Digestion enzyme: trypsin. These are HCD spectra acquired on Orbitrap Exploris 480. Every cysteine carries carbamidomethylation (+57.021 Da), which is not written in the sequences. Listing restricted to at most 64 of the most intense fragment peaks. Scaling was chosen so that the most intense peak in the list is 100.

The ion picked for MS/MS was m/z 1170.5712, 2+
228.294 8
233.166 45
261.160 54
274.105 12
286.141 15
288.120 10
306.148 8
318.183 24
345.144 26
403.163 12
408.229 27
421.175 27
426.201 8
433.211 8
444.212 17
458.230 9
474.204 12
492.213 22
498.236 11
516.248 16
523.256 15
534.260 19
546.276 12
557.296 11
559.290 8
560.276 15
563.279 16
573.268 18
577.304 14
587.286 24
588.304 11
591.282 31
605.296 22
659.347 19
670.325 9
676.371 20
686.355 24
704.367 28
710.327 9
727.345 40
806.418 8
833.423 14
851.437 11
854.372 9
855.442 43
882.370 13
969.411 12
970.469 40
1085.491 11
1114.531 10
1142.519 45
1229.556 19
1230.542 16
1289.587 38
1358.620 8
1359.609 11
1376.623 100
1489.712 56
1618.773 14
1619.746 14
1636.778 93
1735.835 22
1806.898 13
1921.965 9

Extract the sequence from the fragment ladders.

The neutral mass of the precursor (m/z 1170.5712, 2+) is 2339.128 Da.

Stepping through the y ions from the C-terminus, beginning from water plus a proton (19.018):
y(n) 408.229: +389.211 = residues left unassigned
y(n) 523.256: +115.027 = D
y(n) 670.325: +147.069 = F
y(n) 727.345: +57.020 = G
y(n) 855.442: +128.097 = K
y(n) 970.469: +115.027 = D
y(n) 1085.491: +115.022 = D
y(n) 1142.519: +57.028 = G
y(n) 1289.587: +147.068 = F
y(n) 1376.623: +87.036 = S
y(n) 1489.712: +113.089 = L/I
y(n) 1636.778: +147.066 = F
y(n) 1735.835: +99.057 = V
Between the last y ion and the whole peptide (MH+): 604.30 = residues left unassigned

Take a proton (1.007) as the start and read the b series from the N-terminus:
b2 261.160: +260.153 = maybe F + L/I; order not shown
b3 318.183: +57.023 = G
b5 534.260: +216.077 = maybe D + T, or E + S; order not shown
b6 605.296: +71.036 = A
b7 704.367: +99.071 = V
b8 851.437: +147.070 = F

Result: [260.153]G[216.077]AVFLSFGDDKGFD[389.211], incomplete where a mass is shown. Each L may be isoleucine.

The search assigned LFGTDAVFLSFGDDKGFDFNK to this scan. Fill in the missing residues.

- LF: calculated 260.152, observed 260.153
- TD: calculated 216.075, observed 216.077
- FNK: calculated 389.206, observed 389.211
Whole peptide: calculated 2339.111 Da, measured 2339.128.

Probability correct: 0.99
Interpreted peaks: y3 408.23; y4 523.26; y5 670.33; y6 727.35; y7 855.44; y8 970.47; y9 1085.49; y10 1142.52; y11 1289.59; y12 1376.62; y13 1489.71; y14 1636.78; y15 1735.84; y16 1806.90; b2 261.16; b3 318.18; b5 534.26; b6 605.30; b7 704.37; b8 851.44; y6-NH3 710.33; y12-H2O 1358.62; y12-NH3 1359.61; y14-H2O 1618.77; y14-NH3 1619.75; b5-H2O 516.25; b6-H2O 587.29; b7-H2O 686.36; b8-H2O 833.42; a2 233.17; a6 577.30; a7 676.37; internal-GTD 274.11; internal-DAV 286.14; internal-TDA 288.12; internal-FGT 306.15; internal-GTDA 345.14; internal-FGTD 421.18; internal-DAVF 433.21